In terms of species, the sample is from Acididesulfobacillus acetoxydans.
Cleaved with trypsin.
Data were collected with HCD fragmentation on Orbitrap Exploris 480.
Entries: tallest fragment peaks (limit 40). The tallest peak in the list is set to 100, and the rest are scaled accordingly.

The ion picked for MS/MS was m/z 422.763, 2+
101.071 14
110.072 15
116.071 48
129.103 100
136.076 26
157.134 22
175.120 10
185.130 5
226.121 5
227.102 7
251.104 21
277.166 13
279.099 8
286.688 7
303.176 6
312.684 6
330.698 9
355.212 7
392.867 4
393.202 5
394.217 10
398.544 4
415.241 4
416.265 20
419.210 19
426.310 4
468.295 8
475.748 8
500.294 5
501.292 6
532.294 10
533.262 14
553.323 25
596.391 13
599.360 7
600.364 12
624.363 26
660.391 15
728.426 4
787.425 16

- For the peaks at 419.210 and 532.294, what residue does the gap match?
  It works out to 113.084, which fits leucine or isoleucine (L/I) (residue mass 113.084).

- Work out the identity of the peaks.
  175.12 -> y1, 419.21 -> y3, 532.29 -> y4, 660.39 -> y5, 330.70 -> y5^2, 185.13 -> b2, 426.31 -> b4, 355.21 -> y3-CH4SO, 468.30 -> y4-CH4SO, 596.39 -> y5-CH4SO, 157.13 -> a2

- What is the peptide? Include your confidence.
  AIKIPM[Oxidation]R
Certainty: strong
Likely interfering peptide: AKDYYAHLQR, 3+, precursor 422.22. Ions: 416.27 -> y3, 553.32 -> y4, 624.36 -> y5, 787.43 -> y6